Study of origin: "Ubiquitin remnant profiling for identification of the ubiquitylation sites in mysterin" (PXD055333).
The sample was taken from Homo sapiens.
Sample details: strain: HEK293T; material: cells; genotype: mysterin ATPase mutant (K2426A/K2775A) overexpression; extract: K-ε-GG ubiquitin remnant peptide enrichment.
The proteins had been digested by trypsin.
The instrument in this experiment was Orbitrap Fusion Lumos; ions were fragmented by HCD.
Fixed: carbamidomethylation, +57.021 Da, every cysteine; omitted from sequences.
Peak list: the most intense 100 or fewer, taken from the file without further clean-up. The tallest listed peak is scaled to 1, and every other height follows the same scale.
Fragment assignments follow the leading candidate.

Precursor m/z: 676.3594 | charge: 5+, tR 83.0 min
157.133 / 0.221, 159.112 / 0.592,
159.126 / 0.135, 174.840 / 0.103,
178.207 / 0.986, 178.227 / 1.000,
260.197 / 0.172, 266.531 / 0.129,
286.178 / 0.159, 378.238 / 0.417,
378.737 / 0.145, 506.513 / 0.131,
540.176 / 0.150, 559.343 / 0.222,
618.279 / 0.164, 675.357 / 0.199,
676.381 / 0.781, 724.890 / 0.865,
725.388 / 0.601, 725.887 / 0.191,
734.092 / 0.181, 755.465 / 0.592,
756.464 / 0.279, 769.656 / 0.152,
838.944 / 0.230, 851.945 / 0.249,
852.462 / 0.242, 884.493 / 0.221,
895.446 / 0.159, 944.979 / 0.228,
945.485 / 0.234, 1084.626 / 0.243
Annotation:
159.11: a2
260.20: y2
286.18: b3
378.24: y7++
378.74: y7++ isotope
559.34: y5
724.89: b14++
725.39: b14++ isotope
725.89: b14++ 2nd isotope
755.47: y7
756.46: y7 isotope
838.94: b16++
884.49: y8
944.98: b18++
945.49: b18++ isotope
1084.63: y10
Interpretation: SVVLMSHLGRPDGVPMPDK[+114.0429]YSLEPVAVELK
Confidence: 0.90
Competing matches: n/a
Formula: C150H245N39O45S2 | Calculated mass: 3376.7523 Da | Error: +2.5 ppm | Matched intensity: 52% | Bonds covered: 9 of 29 | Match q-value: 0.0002 | Measured neutral mass: 3376.761 Da | Residues whose order the peaks leave open: S1-V3, L4-V14, P15-M16, P17-D18, K19-Y20, S21-L22, P24-V25, A26-E28, L29-K30